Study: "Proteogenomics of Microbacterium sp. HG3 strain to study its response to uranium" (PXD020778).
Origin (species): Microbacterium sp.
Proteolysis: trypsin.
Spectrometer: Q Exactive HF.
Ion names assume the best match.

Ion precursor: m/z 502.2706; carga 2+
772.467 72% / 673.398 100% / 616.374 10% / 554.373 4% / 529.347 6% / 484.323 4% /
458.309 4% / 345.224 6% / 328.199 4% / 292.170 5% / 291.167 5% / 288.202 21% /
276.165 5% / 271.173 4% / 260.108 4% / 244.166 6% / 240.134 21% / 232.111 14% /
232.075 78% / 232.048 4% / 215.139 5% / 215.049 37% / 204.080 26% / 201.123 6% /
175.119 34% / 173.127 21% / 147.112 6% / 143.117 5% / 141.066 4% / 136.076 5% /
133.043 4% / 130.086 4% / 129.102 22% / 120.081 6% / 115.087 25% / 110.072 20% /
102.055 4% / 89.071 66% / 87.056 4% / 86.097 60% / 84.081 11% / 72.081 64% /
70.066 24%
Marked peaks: 175.119 -> y(1) +R, 288.202 -> y(2) +I, 345.224 -> y(3) +G, 458.309 -> y(4) +L, 529.347 -> y(5) +A, 616.374 -> y(6) +S, 673.398 -> y(7) +G, 772.467 -> y(8) +V, 232.075 -> b(2) +AC[Carbamidomethyl], 271.173 -> y(2)-NH3, 328.199 -> y(3)-NH3, 204.080 -> a(2), 232.111 -> int. C[Carbamidomethyl]V-CO, 260.108 -> int. C[Carbamidomethyl]V, 72.081 -> imm V, 86.097 -> imm L/I, 133.043 -> imm C(cam)
Hits:
1. AC[Carbamidomethyl]VGSALGIR, probability 99%
Theoretical neutral mass: 1002.5280 Da
Mass error: -1.4 ppm
Share of listed intensity explained: 61%
Bond coverage: 8 of 9
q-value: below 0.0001
Observed mass: 1002.527 Da
Order taken from the database: A1-C2